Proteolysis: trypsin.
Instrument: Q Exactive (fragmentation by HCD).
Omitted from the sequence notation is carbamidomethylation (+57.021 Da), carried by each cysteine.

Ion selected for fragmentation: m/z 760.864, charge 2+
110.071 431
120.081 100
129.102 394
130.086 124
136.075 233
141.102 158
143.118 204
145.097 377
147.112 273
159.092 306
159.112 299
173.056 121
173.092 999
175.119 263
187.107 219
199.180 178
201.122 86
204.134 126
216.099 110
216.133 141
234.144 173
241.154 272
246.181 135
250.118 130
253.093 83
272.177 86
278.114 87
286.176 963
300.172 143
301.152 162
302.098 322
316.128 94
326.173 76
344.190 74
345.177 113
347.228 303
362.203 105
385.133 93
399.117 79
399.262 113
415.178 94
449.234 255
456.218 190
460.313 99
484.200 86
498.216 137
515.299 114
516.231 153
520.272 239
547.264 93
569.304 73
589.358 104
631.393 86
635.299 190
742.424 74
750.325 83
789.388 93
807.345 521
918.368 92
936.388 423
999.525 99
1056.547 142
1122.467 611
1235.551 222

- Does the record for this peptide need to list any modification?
  No, none.

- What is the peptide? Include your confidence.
  TAIIWEGDDASQSK - 0.99

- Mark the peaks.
  147.112 -> y1 | 234.144 -> y2 | 362.203 -> y3 | 449.234 -> y4 | 520.272 -> y5 | 635.299 -> y6 | 750.325 -> y7 | 807.345 -> y8 | 936.388 -> y9 | 1122.467 -> y10 | 1235.551 -> y11 | 173.092 -> b2 | 286.176 -> b3 | 399.262 -> b4 | 129.102 -> y1-H2O | 130.086 -> y1-NH3 | 216.133 -> y2-H2O | 344.190 -> y3-H2O | 345.177 -> y3-NH3 | 145.097 -> a2 | 173.056 -> GD internal | 216.099 -> SQ internal | 272.177 -> IW-CO internal | 300.172 -> IW internal | 302.098 -> EGD internal | 316.128 -> WE internal | 159.092 -> W immonium

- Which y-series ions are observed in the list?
  y1, y2, y3, y4, y5, y6, y7, y8, y9, y10 and y11.

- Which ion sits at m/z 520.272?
  Assignment for m/z 520.272: y5, i.e. the last 5 residues (ASQSK), charge 1+.

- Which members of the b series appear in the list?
  b2, b3 and b4.